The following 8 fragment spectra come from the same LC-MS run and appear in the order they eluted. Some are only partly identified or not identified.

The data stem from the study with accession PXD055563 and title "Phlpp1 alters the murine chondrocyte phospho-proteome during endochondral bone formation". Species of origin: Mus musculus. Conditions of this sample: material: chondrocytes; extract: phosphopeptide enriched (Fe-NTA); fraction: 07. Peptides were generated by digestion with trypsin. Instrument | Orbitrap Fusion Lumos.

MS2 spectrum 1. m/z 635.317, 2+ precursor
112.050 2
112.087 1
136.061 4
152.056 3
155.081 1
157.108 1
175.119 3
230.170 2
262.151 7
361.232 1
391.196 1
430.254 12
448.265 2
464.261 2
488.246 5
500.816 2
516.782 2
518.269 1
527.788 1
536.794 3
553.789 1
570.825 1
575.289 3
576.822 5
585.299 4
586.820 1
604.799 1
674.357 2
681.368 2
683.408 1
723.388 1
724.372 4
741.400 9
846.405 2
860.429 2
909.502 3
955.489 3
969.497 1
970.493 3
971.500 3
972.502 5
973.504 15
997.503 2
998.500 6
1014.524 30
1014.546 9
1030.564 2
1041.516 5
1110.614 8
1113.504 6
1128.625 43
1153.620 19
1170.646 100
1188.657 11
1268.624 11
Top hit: (tmtpro)-GS(ph)PRPESR (0.90)
Share of listed intensity explained: 9%
Stretches of unproven order: G1-S2, P3-R4
Ions assigned: y6 = 741.40, y2 = 262.15, y4 = 488.25, y6-NH3 = 724.37, y1 = 175.12, immonium R-NH3 = 112.09, y6-H2O = 723.39, y1-H2O = 157.11, y3 = 391.20

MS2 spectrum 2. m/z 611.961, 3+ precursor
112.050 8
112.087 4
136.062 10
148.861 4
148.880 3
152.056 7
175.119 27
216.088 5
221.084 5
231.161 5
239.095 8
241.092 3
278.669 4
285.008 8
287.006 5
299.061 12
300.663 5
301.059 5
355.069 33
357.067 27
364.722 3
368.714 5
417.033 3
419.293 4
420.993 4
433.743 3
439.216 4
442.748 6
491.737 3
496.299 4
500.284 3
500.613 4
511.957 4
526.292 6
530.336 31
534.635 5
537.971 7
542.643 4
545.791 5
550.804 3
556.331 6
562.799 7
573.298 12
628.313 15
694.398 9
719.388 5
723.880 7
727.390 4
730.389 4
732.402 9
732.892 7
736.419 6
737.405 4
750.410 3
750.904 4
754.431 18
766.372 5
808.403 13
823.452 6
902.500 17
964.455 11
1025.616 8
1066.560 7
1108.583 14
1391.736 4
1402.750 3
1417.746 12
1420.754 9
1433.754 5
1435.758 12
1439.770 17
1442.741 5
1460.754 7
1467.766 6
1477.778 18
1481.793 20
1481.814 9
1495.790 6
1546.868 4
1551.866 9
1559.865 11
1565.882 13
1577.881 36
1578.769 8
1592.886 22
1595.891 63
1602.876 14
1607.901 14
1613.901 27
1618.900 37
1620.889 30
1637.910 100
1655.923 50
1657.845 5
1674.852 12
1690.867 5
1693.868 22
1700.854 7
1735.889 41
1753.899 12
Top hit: (tmtpro)-RS(ph)PTSS(ph)PTPQRR (0.85); other (0.15)
Share of listed intensity explained: 14%
Stretches of unproven order: P3-S6, P7-T8, P9-R11
Ions assigned: b2-H3PO4 = 530.34, y1 = 175.12, y6 = 754.43, b2 = 628.31, y10-H3PO4 = 1108.58, b4-H2O = 808.40, y7-H3PO4 = 823.45, y6-H2O = 736.42, y4 = 556.33, y6-H2O(2+) = 368.71, b1(2+) = 231.16, y6-NH3 = 737.41, immonium R-NH3 = 112.09, y4(2+) = 278.67, b4-H3PO4(2+) = 364.72, b6-H3PO4(2+) = 491.74

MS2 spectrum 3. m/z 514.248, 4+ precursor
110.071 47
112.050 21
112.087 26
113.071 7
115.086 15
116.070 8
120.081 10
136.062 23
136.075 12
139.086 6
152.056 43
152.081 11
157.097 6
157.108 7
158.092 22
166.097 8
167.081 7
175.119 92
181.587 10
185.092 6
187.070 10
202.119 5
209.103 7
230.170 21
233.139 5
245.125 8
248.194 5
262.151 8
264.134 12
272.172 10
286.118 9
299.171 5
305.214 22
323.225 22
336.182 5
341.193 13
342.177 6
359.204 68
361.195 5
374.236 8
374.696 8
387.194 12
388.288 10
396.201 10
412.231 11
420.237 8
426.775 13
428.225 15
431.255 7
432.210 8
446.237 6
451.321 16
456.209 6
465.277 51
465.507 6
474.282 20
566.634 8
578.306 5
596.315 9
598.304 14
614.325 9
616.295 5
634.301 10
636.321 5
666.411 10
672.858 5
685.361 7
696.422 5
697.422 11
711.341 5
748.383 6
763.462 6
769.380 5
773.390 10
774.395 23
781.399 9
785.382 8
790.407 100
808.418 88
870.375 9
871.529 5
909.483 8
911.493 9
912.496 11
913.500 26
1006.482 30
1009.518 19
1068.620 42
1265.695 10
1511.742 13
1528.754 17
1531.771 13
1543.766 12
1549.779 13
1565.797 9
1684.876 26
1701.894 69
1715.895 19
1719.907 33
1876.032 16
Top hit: (tmtpro)-K(tmtpro)DT(ph)DHSRS(ph)PSR (0.65); (tmtpro)-K(tmtpro)DTDHS(ph)RS(ph)PSR (0.15); (tmtpro)-K(tmtpro)DT(ph)DHS(ph)RSPSR (0.15)
Ions assigned (first sequence): y1 = 175.12, y7-H3PO4 = 808.42, y3 = 359.20, immonium H = 110.07, immonium R-NH3 = 112.09, cleaved tag = 305.21, y1-NH3 = 158.09, y4-H3PO4 = 428.23, b7-NH3 = 1511.74, b2(2+) = 426.78, y3-H2O = 341.19, y2 = 262.15, y2-NH3 = 245.13, y1-H2O = 157.11, y3-NH3 = 342.18, y6-H3PO4(2+) = 336.18

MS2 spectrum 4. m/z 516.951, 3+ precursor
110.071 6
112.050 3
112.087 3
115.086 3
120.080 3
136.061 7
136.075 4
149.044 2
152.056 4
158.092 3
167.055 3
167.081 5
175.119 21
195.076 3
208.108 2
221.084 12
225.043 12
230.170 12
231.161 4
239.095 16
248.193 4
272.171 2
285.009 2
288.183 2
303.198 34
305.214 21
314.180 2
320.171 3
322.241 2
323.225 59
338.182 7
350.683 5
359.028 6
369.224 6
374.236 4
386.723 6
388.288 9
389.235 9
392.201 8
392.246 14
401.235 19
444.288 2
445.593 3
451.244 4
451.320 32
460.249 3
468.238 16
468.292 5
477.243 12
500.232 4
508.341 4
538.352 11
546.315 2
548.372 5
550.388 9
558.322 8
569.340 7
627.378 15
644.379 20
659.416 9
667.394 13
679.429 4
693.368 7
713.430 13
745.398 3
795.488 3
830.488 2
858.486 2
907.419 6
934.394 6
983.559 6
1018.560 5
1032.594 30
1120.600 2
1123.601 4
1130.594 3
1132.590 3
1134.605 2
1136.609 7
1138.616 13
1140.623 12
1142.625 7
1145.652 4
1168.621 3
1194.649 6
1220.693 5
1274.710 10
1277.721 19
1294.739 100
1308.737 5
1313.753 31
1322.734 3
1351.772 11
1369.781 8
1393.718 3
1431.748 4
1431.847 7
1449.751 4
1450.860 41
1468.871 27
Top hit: (tmtpro)-RNS(ph)QEVK(tmtpro) (0.90)
Share of listed intensity explained: 11%
Stretches of unproven order: S3-Q4
Ions assigned: y1 = 451.32, cleaved tag = 305.21, b3-H3PO4 = 644.38, y2 = 550.39, b4-H3PO4(2+) = 386.72, b1(2+) = 231.16, b5-H3PO4(2+) = 451.24, y3 = 679.43, b5(2+) = 500.23, immonium R-NH3 = 112.09, b2(2+) = 288.18

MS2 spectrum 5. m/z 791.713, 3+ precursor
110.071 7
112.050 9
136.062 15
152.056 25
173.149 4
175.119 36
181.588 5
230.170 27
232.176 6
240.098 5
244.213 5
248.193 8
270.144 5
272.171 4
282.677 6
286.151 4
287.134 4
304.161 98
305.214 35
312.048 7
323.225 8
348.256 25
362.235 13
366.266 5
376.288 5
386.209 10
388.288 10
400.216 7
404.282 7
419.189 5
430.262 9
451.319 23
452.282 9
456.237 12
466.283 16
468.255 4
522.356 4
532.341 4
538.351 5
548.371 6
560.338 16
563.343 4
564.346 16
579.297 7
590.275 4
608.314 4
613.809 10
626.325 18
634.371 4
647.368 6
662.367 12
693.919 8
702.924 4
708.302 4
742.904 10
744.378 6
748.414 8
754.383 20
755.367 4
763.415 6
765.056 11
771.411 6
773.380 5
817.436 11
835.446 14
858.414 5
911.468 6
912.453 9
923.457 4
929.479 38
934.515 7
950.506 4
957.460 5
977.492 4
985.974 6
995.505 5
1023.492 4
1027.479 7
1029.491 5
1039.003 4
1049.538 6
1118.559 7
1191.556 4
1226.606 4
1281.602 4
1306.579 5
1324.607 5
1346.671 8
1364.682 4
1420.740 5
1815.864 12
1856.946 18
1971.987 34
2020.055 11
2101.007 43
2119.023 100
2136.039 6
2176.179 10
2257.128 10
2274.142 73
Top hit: (tmtpro)-GPTSTSVDS(ph)IDGTPVRDER (0.99)
Share of listed intensity explained: 38%
Stretches of unproven order: P2-T3, I10-D11, G12-T13, P14-R16
Ions assigned: y2 = 304.16, y8 = 929.48, y1 = 175.12, cleaved tag = 305.21, b17-H3PO4 = 1971.99, y6-NH3 = 754.38, b3 = 560.34, b6 = 835.45, b1 = 362.24, y8-H2O(2+) = 456.24, b6-H2O = 817.44, y11-H3PO4(2+) = 613.81, y6(2+) = 386.21, y8-NH3 = 912.45, b11-H3PO4 = 1346.67, b5 = 748.41, y9-NH3 = 1027.48, y10(2+) = 579.30, b7 = 934.52, b9-H3PO4 = 1118.56, b8 = 1049.54, y8-H2O = 911.47, y6 = 771.41, b4 = 647.37, y18-H3PO4(2+) = 957.46, y3 = 419.19, y16-H3PO4(2+) = 858.41, y11-H2O = 1306.58, a3 = 532.34, y11-H3PO4 = 1226.61, int PVRD = 468.26, y2-NH3 = 287.13, y2-H2O = 286.15

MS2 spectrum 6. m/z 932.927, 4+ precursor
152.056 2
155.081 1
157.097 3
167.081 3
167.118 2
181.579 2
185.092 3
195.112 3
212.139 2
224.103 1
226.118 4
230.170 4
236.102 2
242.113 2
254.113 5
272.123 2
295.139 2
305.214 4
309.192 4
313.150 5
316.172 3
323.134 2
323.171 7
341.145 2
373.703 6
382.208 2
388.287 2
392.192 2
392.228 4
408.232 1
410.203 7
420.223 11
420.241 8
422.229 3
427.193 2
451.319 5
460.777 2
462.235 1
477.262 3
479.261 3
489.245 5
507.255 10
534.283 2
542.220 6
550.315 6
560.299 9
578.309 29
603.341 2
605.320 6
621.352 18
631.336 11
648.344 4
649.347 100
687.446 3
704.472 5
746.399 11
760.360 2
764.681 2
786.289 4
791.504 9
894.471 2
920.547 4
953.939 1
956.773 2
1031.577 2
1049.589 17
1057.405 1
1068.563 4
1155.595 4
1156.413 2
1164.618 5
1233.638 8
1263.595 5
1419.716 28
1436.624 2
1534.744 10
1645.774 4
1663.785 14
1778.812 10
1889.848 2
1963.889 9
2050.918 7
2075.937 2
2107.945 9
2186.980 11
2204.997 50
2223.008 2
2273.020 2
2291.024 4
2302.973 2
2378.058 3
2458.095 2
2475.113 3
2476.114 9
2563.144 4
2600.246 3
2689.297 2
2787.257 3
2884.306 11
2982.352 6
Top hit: (tmtpro)-DGTAPPPQSPSSPGSGQDEDWS(ph)DEESPRK(tmtpro) (0.99)
Share of listed intensity explained: 78%
Stretches of unproven order: P6-Q8, P10-S12, P13-S22, P27-R28
Ions assigned: b4 = 649.35, y17-H3PO4 = 2205.00, b3 = 578.31, y9-H3PO4 = 1419.72, a4 = 621.35, y6 = 1049.59, y11-H3PO4 = 1663.79, b4-H2O = 631.34, b5 = 746.40, int PPPQ = 420.22, y10-H3PO4 = 1534.74, int PPPQS = 507.26, y12-H3PO4 = 1778.81, y4 = 791.50, y20-H3PO4 = 2476.11, y14-H3PO4 = 1963.89, y16-H3PO4 = 2107.95, b3-H2O = 560.30, b1 = 420.24, y8-H3PO4 = 1233.64, y15-H3PO4 = 2050.92, int PPQ = 323.17, int PPQS = 410.20, y25-H3PO4 = 2982.35, a3 = 550.32, int PGSGQD = 542.22, int SPS-H2O = 254.11, y3 = 704.47, y7 = 1164.62, y1 = 451.32, int PQS = 313.15, b8 = 1068.56, int PQ = 226.12, cleaved tag = 305.21, b9 = 1155.60, y5 = 920.55, y21-H3PO4 = 2563.14, int SP-H2O = 167.08, int SP = 185.09, y3-NH3 = 687.45, int PP = 195.11, int SP-CO = 157.10, b2 = 477.26, int SPS = 272.12, y17 = 2302.97, y5(2+) = 460.78, y6-H2O = 1031.58, int SPG = 242.11, int PGSGQ = 427.19, int PQS-H2O = 295.14, int PP-CO = 167.12, y13-H3PO4(2+) = 953.94, int PG = 155.08, int SPG-H2O = 224.10

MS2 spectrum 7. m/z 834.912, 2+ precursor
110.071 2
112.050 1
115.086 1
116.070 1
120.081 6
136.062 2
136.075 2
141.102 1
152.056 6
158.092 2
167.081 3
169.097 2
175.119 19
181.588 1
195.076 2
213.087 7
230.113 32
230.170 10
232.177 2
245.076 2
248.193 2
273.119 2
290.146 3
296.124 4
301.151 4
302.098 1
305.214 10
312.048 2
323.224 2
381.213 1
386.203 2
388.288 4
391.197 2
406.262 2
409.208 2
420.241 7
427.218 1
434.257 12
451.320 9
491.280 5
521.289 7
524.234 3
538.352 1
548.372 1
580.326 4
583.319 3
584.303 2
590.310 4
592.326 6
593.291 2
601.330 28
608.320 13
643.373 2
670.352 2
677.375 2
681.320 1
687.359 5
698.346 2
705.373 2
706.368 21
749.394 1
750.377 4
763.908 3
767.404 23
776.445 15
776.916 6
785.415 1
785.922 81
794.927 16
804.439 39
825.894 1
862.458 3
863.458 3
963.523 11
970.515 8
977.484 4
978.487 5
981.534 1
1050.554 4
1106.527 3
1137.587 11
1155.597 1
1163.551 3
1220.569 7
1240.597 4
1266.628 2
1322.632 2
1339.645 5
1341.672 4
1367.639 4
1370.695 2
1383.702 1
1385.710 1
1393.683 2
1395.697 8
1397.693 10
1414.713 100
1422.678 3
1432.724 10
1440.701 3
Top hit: (tmtpro)-ESSPVPS(ph)PTLDR (0.99)
Share of listed intensity explained: 45%
Stretches of unproven order: P6-S7, P8-L10
Ions assigned: p-H3PO4(2+) = 785.92, b5 = 804.44, y5 = 601.33, y7-H3PO4 = 767.40, y1 = 175.12, a5 = 776.45, b3 = 608.32, b1 = 434.26, y9-H3PO4 = 963.52, y11-H3PO4 = 1137.59, cleaved tag = 305.21, b7-H3PO4 = 970.52, b2 = 521.29, b4-H2O = 687.36, y10-H3PO4 = 1050.55, b3-H2O = 590.31, a3 = 580.33, y2 = 290.15, y5-H2O = 583.32, a1 = 406.26, y3-NH3 = 386.20, a4 = 677.38, y5-NH3 = 584.30, y2-NH3 = 273.12, y1-NH3 = 158.09, b4 = 705.37, y6-H3PO4 = 670.35, int SPVP = 381.21, int PTLD = 427.22

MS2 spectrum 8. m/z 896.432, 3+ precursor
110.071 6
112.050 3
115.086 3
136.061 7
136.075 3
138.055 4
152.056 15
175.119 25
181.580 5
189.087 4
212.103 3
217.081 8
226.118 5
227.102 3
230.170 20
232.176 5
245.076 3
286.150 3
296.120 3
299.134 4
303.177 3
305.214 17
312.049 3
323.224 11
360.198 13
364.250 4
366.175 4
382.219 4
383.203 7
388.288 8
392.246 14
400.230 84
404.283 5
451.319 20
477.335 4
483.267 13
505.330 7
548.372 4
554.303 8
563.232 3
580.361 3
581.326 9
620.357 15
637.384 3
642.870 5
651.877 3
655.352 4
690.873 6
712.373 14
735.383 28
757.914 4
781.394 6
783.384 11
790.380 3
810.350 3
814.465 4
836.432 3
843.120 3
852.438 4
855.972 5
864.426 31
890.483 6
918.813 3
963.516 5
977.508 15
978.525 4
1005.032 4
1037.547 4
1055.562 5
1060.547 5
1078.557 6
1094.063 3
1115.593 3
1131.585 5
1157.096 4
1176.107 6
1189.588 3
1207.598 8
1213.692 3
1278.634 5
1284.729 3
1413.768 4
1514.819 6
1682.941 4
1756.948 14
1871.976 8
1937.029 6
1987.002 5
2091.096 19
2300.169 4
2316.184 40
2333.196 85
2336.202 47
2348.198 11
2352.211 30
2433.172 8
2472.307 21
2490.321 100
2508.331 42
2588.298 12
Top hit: (tmtpro)-SIDDEITEAK(tmtpro)S(ph)GTAT(ph)PQR (0.99)
Share of listed intensity explained: 32%
Stretches of unproven order: G12-T15
Ions assigned: y3 = 400.23, b5 = 864.43, b4 = 735.38, y1 = 175.12, cleaved tag = 305.21, b6 = 977.51, b3 = 620.36, y7-H3PO4 = 712.37, b1 = 392.25, y4-H3PO4 = 483.27, y5-H3PO4 = 554.30, b8 = 1207.60, b2 = 505.33, y3-NH3 = 383.20, b7 = 1078.56, b11-H3PO4(2+) = 890.48, b9 = 1278.63, b10(2+) = 855.97, b7-H2O = 1060.55, b14-H3PO4(2+) = 1005.03, y6-H3PO4 = 655.35, a1 = 364.25, y3-H2O = 382.22, a2 = 477.34, y2 = 303.18, y4-H2O = 563.23, b8-H2O = 1189.59, y7 = 810.35, a5 = 836.43, y2-NH3 = 286.15